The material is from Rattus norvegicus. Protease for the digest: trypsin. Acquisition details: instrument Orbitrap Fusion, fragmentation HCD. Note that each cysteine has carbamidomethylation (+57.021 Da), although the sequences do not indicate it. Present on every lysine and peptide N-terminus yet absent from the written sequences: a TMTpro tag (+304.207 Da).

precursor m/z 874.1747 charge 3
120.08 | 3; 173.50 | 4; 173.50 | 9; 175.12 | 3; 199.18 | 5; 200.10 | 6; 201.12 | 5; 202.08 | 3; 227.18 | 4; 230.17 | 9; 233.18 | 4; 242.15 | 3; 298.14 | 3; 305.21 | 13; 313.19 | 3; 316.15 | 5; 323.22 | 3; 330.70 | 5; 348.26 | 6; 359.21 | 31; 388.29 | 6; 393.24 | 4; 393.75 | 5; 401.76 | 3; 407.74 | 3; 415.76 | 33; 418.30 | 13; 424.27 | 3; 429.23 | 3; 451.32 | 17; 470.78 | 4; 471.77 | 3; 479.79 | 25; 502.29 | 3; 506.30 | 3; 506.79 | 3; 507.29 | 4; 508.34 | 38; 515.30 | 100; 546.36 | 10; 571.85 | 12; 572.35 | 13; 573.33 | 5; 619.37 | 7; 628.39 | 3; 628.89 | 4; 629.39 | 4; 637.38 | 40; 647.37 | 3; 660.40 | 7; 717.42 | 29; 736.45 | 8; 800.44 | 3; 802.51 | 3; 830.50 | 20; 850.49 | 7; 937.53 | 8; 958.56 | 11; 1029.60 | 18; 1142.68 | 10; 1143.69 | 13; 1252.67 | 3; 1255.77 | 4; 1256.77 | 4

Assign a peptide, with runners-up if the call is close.
LQNGLQALLISDLSNVEGK
ID confidence: very strong, 99%
Other possibilities: none

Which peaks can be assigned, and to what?
internal-ISD-H2O 298.14, whole tag 305.21, internal-LQA 313.19, internal-ISD 316.15, b1 418.30, internal-LISD 429.23, y1 451.32, y2 508.34, b2 546.36, y3-H2O 619.37, y3 637.38, b3 660.40, b4 717.42, y4 736.45, a5 802.51, b5 830.50, y5 850.49, y6 937.53, b6 958.56, b7 1029.60, b8 1142.68, b8 M+1 1143.69, y9 1252.67, b9 1255.77, b9 M+1 1256.77

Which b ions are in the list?
b1, b2, b3, b4, b5, b6, b7, b8 and b9.

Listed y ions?
y1, y2, y3, y4, y5, y6 and y9.

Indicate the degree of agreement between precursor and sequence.
Error in ppm: -2.7 (calculated m/z 874.1770).

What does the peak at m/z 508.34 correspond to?
The ion y2 accounts for m/z 508.34: the last 2 residues (GK), charge 1+.